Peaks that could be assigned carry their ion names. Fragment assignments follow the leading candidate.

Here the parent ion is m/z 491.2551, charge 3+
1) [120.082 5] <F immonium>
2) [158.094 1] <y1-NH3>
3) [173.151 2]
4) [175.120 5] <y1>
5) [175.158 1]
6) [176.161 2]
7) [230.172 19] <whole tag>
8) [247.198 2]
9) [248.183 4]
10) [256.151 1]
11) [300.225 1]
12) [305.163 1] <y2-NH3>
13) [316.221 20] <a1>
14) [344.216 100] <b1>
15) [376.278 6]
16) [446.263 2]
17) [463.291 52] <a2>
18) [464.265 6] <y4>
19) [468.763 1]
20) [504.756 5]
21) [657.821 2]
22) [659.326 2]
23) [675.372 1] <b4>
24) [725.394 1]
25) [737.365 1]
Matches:
1. [+229.1629]-NFPSPVDAAFR with a sodium ion in place of a proton (+21.982 Da); the site is not settled (40%)
Measured neutral mass: 1470.743 Da

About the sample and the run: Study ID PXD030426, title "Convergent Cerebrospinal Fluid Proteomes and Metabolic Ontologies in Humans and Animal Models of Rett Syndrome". Species in the dataset: Homo sapiens and Rattus norvegicus. Digestion was done with trypsin. Spectra were recorded on Orbitrap Fusion Lumos using HCD fragmentation.